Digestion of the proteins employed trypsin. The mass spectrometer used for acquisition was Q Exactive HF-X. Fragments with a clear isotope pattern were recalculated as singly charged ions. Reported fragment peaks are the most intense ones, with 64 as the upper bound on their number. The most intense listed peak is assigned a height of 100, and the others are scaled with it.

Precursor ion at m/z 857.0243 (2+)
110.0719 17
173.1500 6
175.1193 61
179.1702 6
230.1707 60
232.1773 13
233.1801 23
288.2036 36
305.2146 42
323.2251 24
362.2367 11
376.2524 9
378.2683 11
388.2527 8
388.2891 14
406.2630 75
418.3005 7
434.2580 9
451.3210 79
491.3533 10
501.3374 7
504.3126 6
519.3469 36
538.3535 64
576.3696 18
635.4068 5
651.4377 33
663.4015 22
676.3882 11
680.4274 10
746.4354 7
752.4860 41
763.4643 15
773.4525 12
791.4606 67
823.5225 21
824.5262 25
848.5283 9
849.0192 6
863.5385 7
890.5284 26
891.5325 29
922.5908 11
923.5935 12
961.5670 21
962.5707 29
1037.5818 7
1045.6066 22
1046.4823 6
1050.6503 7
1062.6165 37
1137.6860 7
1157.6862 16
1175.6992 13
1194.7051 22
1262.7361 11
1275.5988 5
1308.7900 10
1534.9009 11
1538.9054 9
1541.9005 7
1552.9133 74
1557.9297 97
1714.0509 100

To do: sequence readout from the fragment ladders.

For precursor m/z 857.0243 and charge 2+: neutral mass 1712.034 Da.

y ions: C-terminus first, starting mass water plus a proton (19.018):
y1 451.3210: +432.3032 = K(+304.21)
y2 538.3535: +87.0325 = S
y3 651.4377: +113.0842 = L/I
y4 752.4860: +101.0483 = T
y5 823.5225: +71.0365 = A
y6 922.5908: +99.0683 = V
y7 1050.6503: +128.0595 = Q
y8 1137.6860: +87.0357 = S
y9 1194.7051: +57.0191 = G
Delta mass, final y ion to intact peptide (MH+): 518.34 = perhaps L/I + T, after taking off the terminal +304.21 (order unknown)

b series (read from the N-terminus; start 1.007, a proton):
b1 406.2630: +405.2557 = T with the terminal +304.21
b2 519.3469: +113.0839 = L/I
b3 576.3696: +57.0227 = G
b4 663.4015: +87.0319 = S
b5 791.4606: +128.0591 = Q
b6 890.5284: +99.0678 = V
b7 961.5670: +71.0386 = A
b8 1062.6165: +101.0495 = T
b9 1175.6992: +113.0827 = L/I
b10 1262.7361: +87.0369 = S
Difference between MH+ less water and the last b ion: 432.29 = K(+304.21)

Match: [+304.2071]-TIGSQVATLSK[+304.2071], calculated mass 1712.033 Da. The mass differences alone cannot distinguish L from I.

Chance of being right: 99%
Annotated peaks:
305.2146 → whole tag
378.2683 → a1
406.2630 → b1
451.3210 → y1
491.3533 → a2
501.3374 → b2-H2O
519.3469 → b2
538.3535 → y2
576.3696 → b3
635.4068 → a4
651.4377 → y3
663.4015 → b4
752.4860 → y4
763.4643 → a5
773.4525 → b5-H2O
791.4606 → b5
823.5225 → y5
890.5284 → b6
891.5325 → b6 M+1
922.5908 → y6
923.5935 → y6 M+1
961.5670 → b7
1050.6503 → y7
1062.6165 → b8
1137.6860 → y8
1157.6862 → b9-H2O
1175.6992 → b9
1194.7051 → y9
1262.7361 → b10